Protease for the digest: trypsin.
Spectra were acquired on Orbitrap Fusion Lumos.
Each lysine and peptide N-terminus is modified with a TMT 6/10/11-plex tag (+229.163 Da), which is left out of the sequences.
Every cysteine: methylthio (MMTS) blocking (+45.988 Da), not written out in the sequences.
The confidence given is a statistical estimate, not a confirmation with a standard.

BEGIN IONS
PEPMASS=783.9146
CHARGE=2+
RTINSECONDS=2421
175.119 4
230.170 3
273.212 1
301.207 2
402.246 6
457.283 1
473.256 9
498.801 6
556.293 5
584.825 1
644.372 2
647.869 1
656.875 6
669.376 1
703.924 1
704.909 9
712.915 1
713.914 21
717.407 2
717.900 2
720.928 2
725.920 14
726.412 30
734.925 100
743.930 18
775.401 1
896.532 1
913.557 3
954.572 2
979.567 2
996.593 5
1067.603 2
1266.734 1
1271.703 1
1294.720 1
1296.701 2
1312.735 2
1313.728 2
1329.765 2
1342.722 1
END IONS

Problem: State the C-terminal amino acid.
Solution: That is arginine (R).

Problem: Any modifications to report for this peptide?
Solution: Yes, it carries phosphorylation on T4.

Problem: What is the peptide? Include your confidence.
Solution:
1. AGDT(+79.97)IRLEAGVR, confident, 99%

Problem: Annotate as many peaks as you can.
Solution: 175.119 = y1, 402.246 = y4, 644.372 = y6, 913.557 = y8, 457.283 = y8²⁺, 301.207 = b1, 473.256 = b3, 896.532 = y8-NH3, 996.593 = y9-H3PO4, 498.801 = y9-H3PO4²⁺, 584.825 = y11-H3PO4²⁺, 556.293 = b4-H3PO4, 669.376 = b5-H3PO4, 1067.603 = b8-H3PO4, 647.869 = b11-H3PO4²⁺, 273.212 = a1, 734.925 = precursor-H3PO4²⁺, 775.401 = precursor-NH3²⁺, 230.170 = cleaved tag